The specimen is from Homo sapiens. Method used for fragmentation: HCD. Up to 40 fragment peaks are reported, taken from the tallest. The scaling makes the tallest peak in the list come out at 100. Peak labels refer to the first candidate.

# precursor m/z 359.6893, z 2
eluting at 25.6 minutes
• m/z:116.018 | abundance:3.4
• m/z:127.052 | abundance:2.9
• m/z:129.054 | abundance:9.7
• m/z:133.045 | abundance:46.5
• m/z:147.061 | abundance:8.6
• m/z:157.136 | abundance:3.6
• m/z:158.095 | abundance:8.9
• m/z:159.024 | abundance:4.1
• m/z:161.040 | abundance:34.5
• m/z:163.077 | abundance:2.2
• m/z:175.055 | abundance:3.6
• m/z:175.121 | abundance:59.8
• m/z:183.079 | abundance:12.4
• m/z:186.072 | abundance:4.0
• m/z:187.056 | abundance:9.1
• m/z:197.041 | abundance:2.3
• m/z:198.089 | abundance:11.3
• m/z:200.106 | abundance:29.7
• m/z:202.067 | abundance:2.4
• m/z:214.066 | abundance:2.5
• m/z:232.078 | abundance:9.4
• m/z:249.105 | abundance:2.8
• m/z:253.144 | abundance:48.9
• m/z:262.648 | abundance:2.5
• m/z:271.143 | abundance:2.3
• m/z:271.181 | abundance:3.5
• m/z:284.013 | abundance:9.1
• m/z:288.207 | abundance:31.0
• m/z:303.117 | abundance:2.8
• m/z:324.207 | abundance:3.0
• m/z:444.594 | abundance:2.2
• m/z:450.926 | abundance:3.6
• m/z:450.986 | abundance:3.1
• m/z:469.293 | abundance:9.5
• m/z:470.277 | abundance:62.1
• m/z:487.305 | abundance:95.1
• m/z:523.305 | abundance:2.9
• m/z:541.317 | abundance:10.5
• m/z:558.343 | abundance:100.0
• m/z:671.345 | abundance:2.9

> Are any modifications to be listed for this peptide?
Yes, the peptide carries carbamidomethylation on C1.

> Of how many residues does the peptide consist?
6 amino acid residues.

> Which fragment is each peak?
{"y(1) +R": 175.121, "y(2) +L": 288.207, "y(4) +QA": 487.305, "y(5) +A": 558.343, "b(2) +C[Carbamidomethyl]A": 232.078, "y(1)-NH3": 158.095, "y(2)-NH3": 271.181, "y(4)-H2O": 469.293, "y(4)-NH3": 470.277, "y(5)-NH3": 541.317, "b(2)-H2O": 214.066, "a(1)": 133.045, "internal-AQ": 200.106, "internal-AQA": 271.143}

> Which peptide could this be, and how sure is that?
C[Carbamidomethyl]AQALR [95%]

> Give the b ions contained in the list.
b2.